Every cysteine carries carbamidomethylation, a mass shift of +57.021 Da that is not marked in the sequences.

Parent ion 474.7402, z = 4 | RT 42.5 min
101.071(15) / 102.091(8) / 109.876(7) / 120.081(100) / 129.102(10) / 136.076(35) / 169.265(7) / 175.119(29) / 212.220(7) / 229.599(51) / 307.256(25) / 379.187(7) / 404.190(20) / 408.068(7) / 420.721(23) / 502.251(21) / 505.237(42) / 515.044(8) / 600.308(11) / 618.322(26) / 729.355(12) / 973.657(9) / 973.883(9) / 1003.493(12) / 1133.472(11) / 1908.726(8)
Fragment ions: y1 = 175.119, y3 = 404.190, y4 = 505.237, y5 = 618.322, b7(2+) = 420.721, b8 = 1003.493, b8(2+) = 502.251, y5-18 = 600.308, y6-17 = 729.355, immonium Q = 101.071, immonium F = 120.081, immonium Y = 136.076
Best match: KVNHFVDYFQLTNDR [90%]
Mods: none
Chemical formula: C86H126N24O25
Share of listed intensity explained: 66%
Cleavages seen: 6 of 14
Measured neutral mass: 1894.932 Da

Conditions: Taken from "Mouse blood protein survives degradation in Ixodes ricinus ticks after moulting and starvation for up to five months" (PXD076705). Sample origin: Ixodes ricinus. Recorded for this sample: material: whole tick protein extract (pooled ticks). Protease used: trypsin. Fragment spectra were generated by HCD and measured on Q Exactive HF.